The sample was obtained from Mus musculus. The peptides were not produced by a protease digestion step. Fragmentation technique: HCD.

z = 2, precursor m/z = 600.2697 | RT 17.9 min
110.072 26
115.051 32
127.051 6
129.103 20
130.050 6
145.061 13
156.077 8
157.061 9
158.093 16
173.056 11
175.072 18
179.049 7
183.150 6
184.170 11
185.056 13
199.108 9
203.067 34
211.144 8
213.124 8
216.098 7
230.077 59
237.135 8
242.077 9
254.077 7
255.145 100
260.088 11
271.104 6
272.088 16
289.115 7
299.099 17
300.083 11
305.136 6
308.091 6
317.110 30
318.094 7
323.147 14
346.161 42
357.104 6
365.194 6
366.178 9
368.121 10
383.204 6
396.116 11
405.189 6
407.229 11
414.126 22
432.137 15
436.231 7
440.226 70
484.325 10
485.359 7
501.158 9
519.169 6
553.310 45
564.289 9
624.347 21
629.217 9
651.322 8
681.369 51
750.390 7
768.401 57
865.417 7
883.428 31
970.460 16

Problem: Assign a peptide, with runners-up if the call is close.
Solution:
  GGDSDSGALGQHV: secure

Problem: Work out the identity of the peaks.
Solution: imm(H) 110.072, b2+ 115.051, internal SG-H2O 127.051, internal SG 145.061, internal GD 173.056, internal DS-CO 175.072, internal DS-H2O 185.056, internal DS 203.067, internal SGA 216.098, b3+ 230.077, y2-H2O+ 237.135, internal GDS-H2O 242.077, y2+ 255.145, internal GDS 260.088, a4+ 289.115, b4-H2O+ 299.099, internal DSD-H2O 300.083, b4+ 317.110, internal DSD 318.094, internal GQH 323.147, y3-H2O+ 365.194, y3-NH3+ 366.178, y3+ 383.204, b5-H2O+ 414.126, b5+ 432.137, internal LGQH 436.231, y4+ 440.226, b6-H2O+ 501.158, b6+ 519.169, y5+ 553.310, y6+ 624.347, b8-H2O+ 629.217, y7+ 681.369, y8-H2O+ 750.390, y8+ 768.401, y9-H2O+ 865.417, y9+ 883.428, y10+ 970.460

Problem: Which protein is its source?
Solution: Septin-2 (Septin2, P42208), residues 349 to 361.